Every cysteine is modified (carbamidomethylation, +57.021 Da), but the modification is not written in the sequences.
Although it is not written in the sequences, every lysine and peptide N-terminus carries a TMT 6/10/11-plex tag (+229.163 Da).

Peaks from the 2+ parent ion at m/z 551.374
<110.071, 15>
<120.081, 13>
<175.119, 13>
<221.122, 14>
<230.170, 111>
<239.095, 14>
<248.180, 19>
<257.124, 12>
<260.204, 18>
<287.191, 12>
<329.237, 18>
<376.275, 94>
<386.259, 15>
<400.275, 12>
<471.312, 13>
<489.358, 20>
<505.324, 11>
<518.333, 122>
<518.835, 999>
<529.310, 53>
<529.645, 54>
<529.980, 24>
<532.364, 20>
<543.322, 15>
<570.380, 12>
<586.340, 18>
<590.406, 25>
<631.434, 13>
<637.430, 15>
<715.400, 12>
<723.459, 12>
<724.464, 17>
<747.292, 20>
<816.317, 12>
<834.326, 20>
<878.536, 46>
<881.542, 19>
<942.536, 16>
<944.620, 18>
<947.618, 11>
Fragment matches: {"whole tag": 230.170, "b1": 287.191, "y1": 376.275, "b2": 400.275, "b3": 471.312, "y3": 532.364, "b4": 570.380, "y4": 631.434}
What it could be:
1) GLAVGVK, probability 90%
Modifications: only the fixed ones
Chemical formula: C45[13C]8H94N10[15N]2O12
Cleavages seen: 5 of 6
Protein match: Ferrous iron transport protein A (DQK91_19655, A0A6P1ZES1)
Protein positions: 10-16
Taxon: Oceanidesulfovibrio marinus
Neutral mass: 1100.733 Da

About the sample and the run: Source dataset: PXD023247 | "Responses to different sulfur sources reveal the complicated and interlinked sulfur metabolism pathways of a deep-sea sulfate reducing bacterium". The biological source of the sample is Oceanidesulfovibrio marinus. Recorded for this sample: run type: fraction series; strain: CS1; material: cells. Protease used: trypsin. Note that the data were acquired on Q Exactive Plus with HCD fragmentation.